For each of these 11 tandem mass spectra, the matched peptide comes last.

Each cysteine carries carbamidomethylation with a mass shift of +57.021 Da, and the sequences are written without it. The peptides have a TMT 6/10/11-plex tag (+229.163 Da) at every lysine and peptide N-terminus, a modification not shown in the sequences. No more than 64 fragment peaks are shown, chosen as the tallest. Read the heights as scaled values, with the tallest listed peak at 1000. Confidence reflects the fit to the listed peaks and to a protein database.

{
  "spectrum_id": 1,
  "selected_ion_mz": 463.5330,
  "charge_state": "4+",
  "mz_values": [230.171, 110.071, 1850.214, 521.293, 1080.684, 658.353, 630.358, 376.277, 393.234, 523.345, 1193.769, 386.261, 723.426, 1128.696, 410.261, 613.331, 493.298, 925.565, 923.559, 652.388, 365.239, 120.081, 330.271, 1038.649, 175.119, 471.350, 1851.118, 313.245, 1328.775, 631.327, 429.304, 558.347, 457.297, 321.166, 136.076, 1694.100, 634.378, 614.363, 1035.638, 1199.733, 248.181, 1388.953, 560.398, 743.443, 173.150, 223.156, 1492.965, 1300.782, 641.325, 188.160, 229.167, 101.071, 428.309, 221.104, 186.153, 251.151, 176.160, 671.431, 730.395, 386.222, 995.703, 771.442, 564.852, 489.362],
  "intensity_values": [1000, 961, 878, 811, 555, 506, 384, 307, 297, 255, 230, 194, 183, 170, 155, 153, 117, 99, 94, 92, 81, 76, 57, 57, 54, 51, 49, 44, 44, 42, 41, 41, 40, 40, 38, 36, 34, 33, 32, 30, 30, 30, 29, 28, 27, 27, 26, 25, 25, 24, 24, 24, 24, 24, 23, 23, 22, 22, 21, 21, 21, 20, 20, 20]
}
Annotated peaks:
376.277	y1 +K
523.345	y2 +F
652.388	y3 +E
723.426	y4 +A
1080.684	y5 +K
1193.769	y6 +L
393.234	b1 +Y
521.293	b2 +Q
658.353	b3 +H
771.442	b4 +L
386.222	b4^2+
1128.696	b5 +K
564.852	b5^2+
1199.733	b6 +A
1328.775	b7 +E
634.378	y3-H2O
641.325	b3-NH3
321.166	b3-NH3^2+
365.239	a1
493.298	a2
630.358	a3
743.443	a4
1300.782	a7
1851.118	p
223.156	internal-HL-CO
251.151	internal-HL
429.304	internal-KA
471.350	internal-LK
558.347	internal-KAE
671.431	internal-LKAE
101.071	Imm-Q
110.071	Imm-H
120.081	Imm-F
136.076	Imm-Y
230.171	whole tag
First choice: YQHLKAEFK (confidence 99%)
Molecular formula: C79[13C]12H142N17[15N]3O20

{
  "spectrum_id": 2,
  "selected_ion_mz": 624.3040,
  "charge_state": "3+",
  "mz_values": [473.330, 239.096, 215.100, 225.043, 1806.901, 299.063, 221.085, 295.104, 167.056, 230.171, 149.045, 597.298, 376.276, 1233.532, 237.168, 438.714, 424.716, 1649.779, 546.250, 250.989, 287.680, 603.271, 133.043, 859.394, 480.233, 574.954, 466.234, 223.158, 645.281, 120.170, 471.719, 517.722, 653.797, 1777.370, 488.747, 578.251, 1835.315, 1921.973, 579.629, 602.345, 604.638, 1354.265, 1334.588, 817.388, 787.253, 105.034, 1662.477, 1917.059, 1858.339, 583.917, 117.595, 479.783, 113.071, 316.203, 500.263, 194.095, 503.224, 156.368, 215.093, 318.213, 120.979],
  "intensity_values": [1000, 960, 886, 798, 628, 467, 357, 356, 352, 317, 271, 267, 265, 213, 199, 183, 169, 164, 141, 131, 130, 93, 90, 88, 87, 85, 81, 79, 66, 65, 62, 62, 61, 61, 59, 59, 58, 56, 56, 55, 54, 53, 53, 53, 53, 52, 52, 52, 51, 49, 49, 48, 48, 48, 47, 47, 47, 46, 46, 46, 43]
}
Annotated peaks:
376.276	y1 +K
473.330	y2 +P
237.168	y2^2+
602.345	b3 +RSE
438.714	b5^2+ +CN
859.394	b5-NH3
503.224	b6-H2O^2+
1233.532	b8-CH4SO
1334.588	b9-CH4SO
133.043	Imm-C(cam)
230.171	whole tag
First choice: RSECNM(ox)CNTPK (confidence 90%)
Molecular formula: C68[13C]8H129N21[15N]2O25S3

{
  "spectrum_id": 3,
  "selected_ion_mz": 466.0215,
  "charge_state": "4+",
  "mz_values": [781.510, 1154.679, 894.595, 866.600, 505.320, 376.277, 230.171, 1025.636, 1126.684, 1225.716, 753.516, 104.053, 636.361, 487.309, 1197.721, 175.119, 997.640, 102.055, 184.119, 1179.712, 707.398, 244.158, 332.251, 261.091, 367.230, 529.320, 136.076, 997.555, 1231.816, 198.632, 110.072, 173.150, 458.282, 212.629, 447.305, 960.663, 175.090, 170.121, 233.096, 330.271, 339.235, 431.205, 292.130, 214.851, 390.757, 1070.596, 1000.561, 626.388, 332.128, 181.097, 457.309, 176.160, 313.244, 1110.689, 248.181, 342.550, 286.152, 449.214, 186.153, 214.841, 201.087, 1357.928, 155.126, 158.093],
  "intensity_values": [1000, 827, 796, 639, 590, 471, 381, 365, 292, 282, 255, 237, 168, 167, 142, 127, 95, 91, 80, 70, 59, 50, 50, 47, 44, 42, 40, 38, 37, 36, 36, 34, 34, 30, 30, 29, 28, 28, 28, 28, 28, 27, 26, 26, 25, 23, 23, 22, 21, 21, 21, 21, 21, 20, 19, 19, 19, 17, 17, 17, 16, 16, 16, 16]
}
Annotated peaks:
376.277	y1 +K
505.320	y2 +E
636.361	y3 +M
707.398	y4 +A
367.230	b1 +H
184.119	b1^2+
212.629	b2^2+ +G
781.510	b3 +K
894.595	b4 +I
1025.636	b5 +M
342.550	b5^3+
1154.679	b6 +E
1225.716	b7 +A
487.309	y2-H2O
244.158	y2-H2O^2+
339.235	a1
753.516	a3
866.600	a4
997.640	a5
1126.684	a6
1197.721	a7
201.087	internal-EA
233.096	internal-ME-CO
261.091	internal-ME
332.128	internal-MEA
102.055	Imm-E
104.053	Imm-M
110.072	Imm-H
230.171	whole tag
First choice: HGKIMEAMEK (confidence 99%)
Molecular formula: C73[13C]12H144N17[15N]3O21S2

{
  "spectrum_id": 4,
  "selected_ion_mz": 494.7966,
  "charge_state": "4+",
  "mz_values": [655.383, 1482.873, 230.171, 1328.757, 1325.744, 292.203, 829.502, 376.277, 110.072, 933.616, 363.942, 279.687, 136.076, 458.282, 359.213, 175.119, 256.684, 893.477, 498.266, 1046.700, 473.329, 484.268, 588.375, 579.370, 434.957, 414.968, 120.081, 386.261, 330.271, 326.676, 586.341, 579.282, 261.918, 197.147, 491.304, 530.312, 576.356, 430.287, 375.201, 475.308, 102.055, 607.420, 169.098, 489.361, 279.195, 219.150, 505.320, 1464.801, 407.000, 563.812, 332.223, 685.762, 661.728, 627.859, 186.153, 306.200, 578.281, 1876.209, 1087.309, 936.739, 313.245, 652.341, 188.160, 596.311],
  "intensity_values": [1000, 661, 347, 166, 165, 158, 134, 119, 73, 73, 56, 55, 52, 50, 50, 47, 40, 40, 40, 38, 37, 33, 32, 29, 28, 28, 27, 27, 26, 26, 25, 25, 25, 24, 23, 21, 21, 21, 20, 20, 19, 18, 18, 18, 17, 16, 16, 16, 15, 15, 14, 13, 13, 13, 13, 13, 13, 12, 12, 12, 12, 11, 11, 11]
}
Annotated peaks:
376.277	y1 +K
505.320	y2 +E
576.356	y3 +A
933.616	y4 +K
1046.700	y5 +L
588.375	y6^2+ +E
359.213	b1 +E
458.282	b2 +V
586.341	b3 +Q
579.370	y6-H2O^2+
430.287	a2
102.055	Imm-E
230.171	whole tag
First choice: EVQTNELKAEK (confidence 90%)
Molecular formula: C78[13C]12H153N18[15N]3O27

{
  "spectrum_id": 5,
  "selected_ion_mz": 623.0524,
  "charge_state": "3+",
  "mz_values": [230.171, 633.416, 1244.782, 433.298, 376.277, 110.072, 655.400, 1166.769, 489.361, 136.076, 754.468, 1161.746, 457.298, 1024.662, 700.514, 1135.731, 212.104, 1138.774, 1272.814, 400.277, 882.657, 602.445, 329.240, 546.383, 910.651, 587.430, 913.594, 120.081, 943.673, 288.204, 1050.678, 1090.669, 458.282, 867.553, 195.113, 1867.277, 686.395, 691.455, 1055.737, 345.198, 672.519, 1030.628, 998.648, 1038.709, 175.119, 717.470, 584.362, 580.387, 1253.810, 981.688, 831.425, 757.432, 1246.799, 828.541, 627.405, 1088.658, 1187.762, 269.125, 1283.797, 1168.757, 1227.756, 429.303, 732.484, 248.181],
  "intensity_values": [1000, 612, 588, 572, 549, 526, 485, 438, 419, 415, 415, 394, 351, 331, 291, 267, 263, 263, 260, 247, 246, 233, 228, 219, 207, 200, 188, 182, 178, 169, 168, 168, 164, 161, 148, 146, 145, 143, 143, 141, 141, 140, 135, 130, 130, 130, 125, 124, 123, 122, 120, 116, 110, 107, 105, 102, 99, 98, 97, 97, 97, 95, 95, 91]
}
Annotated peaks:
376.277	y1 +K
433.298	y2 +G
546.383	y3 +I
633.416	y4 +S
732.484	y5 +V
1283.797	y11
329.240	b1 +V
400.277	b2 +A
584.362	b4 +PS
655.400	b5 +A
754.468	b6 +V
867.553	b7 +L
627.405	a5
269.125	internal-GPN
230.171	whole tag
First choice: VAPSAVLGPNVSIGK (confidence 99%)
Molecular formula: C79[13C]8H149N19[15N]2O23

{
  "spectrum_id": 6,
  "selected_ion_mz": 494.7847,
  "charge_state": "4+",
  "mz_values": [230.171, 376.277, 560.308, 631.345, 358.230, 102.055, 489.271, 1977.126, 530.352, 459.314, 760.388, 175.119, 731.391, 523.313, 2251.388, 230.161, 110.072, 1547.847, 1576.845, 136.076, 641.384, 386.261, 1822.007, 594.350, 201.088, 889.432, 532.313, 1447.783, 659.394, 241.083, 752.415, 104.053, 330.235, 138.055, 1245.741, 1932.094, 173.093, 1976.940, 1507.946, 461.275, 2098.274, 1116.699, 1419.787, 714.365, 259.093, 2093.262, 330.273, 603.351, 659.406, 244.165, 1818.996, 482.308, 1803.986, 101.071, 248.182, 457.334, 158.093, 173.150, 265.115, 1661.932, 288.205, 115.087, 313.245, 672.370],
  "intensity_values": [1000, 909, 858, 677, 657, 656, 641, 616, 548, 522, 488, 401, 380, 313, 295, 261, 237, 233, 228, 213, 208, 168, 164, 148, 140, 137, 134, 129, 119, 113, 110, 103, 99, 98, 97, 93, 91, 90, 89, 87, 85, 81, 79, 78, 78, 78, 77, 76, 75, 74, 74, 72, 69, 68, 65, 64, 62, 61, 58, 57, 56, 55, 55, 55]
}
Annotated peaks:
175.119	y1 +R
288.205	y2 +L
1116.699	y7
1245.741	y8 +E
731.391	b4
1447.783	b8
158.093	y1-NH3
672.370	y9-NH3^2+
714.365	b4-NH3
1419.787	a8
101.071	Imm-Q
102.055	Imm-E
230.171	whole tag
First choice: RETDEETKQILR (confidence 90%)
Molecular formula: C78[13C]8H148N22[15N]2O28

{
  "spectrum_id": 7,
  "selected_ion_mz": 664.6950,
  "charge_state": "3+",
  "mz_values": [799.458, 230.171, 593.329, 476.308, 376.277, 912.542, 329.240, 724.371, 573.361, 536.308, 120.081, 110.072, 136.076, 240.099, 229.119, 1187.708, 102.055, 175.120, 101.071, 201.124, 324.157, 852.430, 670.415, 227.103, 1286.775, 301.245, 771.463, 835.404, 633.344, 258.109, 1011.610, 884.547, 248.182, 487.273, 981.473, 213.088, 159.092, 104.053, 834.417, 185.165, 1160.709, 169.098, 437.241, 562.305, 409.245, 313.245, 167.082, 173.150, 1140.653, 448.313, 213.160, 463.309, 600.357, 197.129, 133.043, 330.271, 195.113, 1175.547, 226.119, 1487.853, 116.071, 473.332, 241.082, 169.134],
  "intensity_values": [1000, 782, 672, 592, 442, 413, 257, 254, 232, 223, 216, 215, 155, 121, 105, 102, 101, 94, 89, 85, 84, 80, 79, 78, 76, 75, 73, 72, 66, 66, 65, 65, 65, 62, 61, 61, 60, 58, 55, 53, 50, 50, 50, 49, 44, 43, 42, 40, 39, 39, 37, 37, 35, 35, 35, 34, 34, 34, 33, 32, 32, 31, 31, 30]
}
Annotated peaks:
376.277	y1 +K
536.308	y2 +C
593.329	y3 +G
724.371	y4 +M
852.430	y5 +Q
981.473	y6 +E
329.240	b1 +V
476.308	b2 +F
573.361	b3 +P
670.415	b4 +P
799.458	b5 +E
912.542	b6 +I
1011.610	b7 +V
1140.653	b8 +E
835.404	y5-NH3
301.245	a1
448.313	a2
771.463	a5
884.547	a6
185.165	internal-IV-CO
195.113	internal-PP
201.124	internal-VE-CO
213.160	internal-IV
227.103	internal-PE
229.119	internal-VE
240.099	internal-EQ-H2O
258.109	internal-EQ
324.157	internal-PPE
437.241	internal-PPEI
101.071	Imm-Q
102.055	Imm-E
104.053	Imm-M
120.081	Imm-F
133.043	Imm-C(cam)
230.171	whole tag
First choice: VFPPEIVEQMGCK (confidence 99%)
Molecular formula: C84[13C]8H148N18[15N]2O24S2

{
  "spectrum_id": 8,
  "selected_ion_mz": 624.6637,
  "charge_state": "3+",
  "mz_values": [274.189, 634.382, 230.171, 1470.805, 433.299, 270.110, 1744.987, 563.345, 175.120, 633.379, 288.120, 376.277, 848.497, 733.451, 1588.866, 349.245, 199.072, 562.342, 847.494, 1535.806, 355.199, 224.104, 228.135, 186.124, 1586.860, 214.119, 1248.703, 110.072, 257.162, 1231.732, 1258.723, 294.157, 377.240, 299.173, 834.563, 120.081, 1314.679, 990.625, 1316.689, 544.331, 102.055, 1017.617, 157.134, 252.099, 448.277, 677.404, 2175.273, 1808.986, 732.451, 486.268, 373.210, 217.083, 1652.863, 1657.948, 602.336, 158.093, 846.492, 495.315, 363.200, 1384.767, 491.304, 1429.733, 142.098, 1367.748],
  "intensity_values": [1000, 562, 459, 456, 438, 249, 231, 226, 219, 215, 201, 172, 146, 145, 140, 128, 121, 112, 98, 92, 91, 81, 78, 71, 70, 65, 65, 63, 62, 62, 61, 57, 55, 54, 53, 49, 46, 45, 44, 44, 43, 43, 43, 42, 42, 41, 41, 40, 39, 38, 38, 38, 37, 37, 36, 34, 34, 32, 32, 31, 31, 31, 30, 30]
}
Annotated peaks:
175.120	y1 +R
274.189	y2 +V
486.268	y4 +PD
377.240	b1 +F
448.277	b2 +A
158.093	y1-NH3
257.162	y2-NH3
1017.617	b5-CH4SO
349.245	a1
102.055	Imm-E
120.081	Imm-F
230.171	whole tag
First choice: FAM(ox)KEM(ox)GTPDVR (confidence 99%)
Molecular formula: C75[13C]8H136N18[15N]2O24S2

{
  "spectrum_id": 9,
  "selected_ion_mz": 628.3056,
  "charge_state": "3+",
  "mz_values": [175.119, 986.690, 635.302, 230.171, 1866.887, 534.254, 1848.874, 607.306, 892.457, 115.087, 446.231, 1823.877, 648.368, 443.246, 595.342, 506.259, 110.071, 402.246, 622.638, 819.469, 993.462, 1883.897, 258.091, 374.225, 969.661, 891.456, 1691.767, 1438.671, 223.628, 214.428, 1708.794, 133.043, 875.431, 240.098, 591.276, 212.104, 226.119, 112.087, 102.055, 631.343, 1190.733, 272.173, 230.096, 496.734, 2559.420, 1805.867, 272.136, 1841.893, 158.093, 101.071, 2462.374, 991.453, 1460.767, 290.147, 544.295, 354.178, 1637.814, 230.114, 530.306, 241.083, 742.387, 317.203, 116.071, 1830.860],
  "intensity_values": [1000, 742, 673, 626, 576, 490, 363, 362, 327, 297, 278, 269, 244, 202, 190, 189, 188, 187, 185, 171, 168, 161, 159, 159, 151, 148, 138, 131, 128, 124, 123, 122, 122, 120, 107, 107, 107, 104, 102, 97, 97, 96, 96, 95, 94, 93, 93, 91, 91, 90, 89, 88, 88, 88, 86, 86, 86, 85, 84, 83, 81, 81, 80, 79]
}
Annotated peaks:
175.119	y1 +R
290.147	y2 +D
223.628	y3^2+ +R
496.734	y8^2+
648.368	b3 +FRD
891.456	b5 +QD
446.231	b5^2+
1708.794	b12
158.093	y1-NH3
272.136	y2-H2O
631.343	b3-NH3
1691.767	b12-NH3
101.071	Imm-Q
112.087	Imm-R-NH3
133.043	Imm-C(cam)
230.171	whole tag
First choice: FRDQDLASCDRDR (confidence 90%)
Molecular formula: C73[13C]4H124N25[15N]O27S

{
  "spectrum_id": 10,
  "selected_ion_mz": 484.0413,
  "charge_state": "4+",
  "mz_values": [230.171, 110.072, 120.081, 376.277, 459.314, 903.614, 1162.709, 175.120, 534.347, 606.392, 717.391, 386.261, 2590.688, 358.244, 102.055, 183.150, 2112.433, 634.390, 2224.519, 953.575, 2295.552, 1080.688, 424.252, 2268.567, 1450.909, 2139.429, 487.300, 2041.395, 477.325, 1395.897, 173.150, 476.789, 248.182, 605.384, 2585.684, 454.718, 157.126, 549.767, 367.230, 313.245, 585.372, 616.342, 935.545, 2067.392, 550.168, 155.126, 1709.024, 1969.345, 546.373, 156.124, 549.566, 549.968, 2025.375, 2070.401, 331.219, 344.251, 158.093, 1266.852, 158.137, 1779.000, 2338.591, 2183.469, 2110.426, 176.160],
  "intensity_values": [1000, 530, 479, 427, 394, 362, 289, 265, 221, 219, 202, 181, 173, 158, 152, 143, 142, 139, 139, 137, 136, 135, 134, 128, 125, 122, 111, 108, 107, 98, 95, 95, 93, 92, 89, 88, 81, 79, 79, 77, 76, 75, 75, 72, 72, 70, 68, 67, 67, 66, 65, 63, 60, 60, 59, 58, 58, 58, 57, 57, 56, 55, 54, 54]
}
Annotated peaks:
175.120	y1 +R
585.372	y5
476.789	y8^2+ +PNR
1162.709	y10 +PI
367.230	b1 +H
424.252	b2 +G
634.390	b4 +PL
158.093	y1-NH3
935.545	y8-NH3
606.392	a4
110.072	Imm-H
230.171	whole tag
First choice: HGPLHPIPNRPVLTR (confidence 99%)
Molecular formula: C85[13C]4H146N27[15N]O20

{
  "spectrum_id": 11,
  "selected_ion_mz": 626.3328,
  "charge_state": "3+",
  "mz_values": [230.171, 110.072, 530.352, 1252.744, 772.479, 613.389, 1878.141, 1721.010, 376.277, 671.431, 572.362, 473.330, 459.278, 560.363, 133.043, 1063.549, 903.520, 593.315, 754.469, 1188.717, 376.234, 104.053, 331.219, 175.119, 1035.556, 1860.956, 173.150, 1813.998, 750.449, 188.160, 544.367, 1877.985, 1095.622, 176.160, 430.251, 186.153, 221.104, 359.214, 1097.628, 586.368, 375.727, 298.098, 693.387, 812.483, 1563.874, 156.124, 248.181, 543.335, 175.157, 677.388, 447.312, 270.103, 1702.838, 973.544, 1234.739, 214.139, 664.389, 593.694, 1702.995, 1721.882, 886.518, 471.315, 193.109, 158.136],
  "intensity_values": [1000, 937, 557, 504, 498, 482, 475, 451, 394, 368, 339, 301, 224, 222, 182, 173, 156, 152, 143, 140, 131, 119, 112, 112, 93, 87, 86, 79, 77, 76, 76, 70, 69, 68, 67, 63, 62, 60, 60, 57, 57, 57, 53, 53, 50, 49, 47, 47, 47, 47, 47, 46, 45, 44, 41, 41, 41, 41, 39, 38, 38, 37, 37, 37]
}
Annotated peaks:
376.277	y1 +K
473.330	y2 +P
530.352	y3 +G
677.388	y4 +M(ox)
331.219	b1 +T
459.278	b2 +Q
572.362	b3 +L
671.431	b4 +V
772.479	b5 +T
903.520	b6 +M
1063.549	b7 +C
613.389	y4-CH4SO
750.449	y5-CH4SO
754.469	b5-H2O
544.367	a3
1035.556	a7
270.103	internal-CH-CO
298.098	internal-CH
104.053	Imm-M
110.072	Imm-H
133.043	Imm-C(cam)
230.171	whole tag
First choice: TQLVTMCHM(ox)GPK (confidence 99%)
Molecular formula: C74[13C]8H139N19[15N]2O22S3

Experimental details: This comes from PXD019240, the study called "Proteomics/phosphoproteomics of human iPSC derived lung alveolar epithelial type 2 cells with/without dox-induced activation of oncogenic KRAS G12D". This one is from Homo sapiens. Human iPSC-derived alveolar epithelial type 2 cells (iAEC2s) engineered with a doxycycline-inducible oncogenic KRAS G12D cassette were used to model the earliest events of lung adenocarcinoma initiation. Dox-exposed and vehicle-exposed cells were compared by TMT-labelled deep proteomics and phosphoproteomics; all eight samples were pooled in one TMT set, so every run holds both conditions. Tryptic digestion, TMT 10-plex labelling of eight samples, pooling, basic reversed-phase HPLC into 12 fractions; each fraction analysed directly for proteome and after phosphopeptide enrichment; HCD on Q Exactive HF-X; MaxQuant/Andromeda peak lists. The protease used was trypsin. MS instrument: Q Exactive HF-X. Where isotope peaks gave a fragment's charge, it was converted to its singly charged m/z.